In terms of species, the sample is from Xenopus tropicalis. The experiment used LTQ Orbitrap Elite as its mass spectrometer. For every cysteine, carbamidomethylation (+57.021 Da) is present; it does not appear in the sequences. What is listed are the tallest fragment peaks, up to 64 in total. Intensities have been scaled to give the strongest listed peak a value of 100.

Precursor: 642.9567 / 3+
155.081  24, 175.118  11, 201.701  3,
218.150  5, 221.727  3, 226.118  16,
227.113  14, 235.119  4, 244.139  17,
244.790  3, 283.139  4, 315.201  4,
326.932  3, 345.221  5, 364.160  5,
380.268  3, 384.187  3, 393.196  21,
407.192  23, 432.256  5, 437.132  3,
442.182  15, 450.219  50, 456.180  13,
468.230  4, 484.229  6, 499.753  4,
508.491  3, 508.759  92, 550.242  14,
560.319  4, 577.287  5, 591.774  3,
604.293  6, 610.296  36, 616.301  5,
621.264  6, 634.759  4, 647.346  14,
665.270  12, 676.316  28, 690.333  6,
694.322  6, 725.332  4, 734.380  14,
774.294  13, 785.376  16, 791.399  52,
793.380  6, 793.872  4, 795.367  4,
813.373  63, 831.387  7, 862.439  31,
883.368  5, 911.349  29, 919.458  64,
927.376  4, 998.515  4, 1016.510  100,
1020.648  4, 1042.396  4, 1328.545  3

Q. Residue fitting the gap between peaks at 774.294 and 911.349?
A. The separation is 137.055, consistent with histidine (H) at residue mass 137.059.

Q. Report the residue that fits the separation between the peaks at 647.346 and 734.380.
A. Gap 87.034: serine (S), residue mass 87.032.

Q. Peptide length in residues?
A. 18 residues in total.

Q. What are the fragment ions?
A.
175.118  y1
345.221  y3
432.256  y4
560.319  y5
647.346  y6
734.380  y7
791.399  y8
862.439  y9
919.458  y10
1016.510  y11
508.759  y11²⁺
577.287  y12²⁺
690.333  y14²⁺
244.139  b2
774.294  b6
911.349  b7
456.180  b7²⁺
499.753  y11-H2O²⁺
793.380  y16-H3PO4²⁺
227.113  b2-NH3
450.219  b4-H3PO4
676.316  b6-H3PO4
813.373  b7-H3PO4
407.192  b7-H3PO4²⁺
484.229  b9-H3PO4²⁺
591.774  b12-H3PO4²⁺
610.296  precursor-H3PO4³⁺
155.081  internal PG
226.118  internal PGA
235.119  internal HP
283.139  internal PGAG
364.160  internal PEH
793.872  y16-H3PO4²⁺ 13C

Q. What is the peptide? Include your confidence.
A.
#1 SRHS[Phospho]PEHPGAGSSQSGLR [98%]

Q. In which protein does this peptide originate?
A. Mediator of RNA polymerase II transcription subunit 19 (med19, Q07FY3), residues 232 to 249.

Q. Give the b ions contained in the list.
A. b2, b6 and b7.

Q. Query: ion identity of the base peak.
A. What appears at m/z 1016.510 is y11, namely the last 11 residues (PGAGSSQSGLR), charge 1+.

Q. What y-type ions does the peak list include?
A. y1, y3, y4, y5, y6, y7, y8, y9, y10, y11, y12 and y14.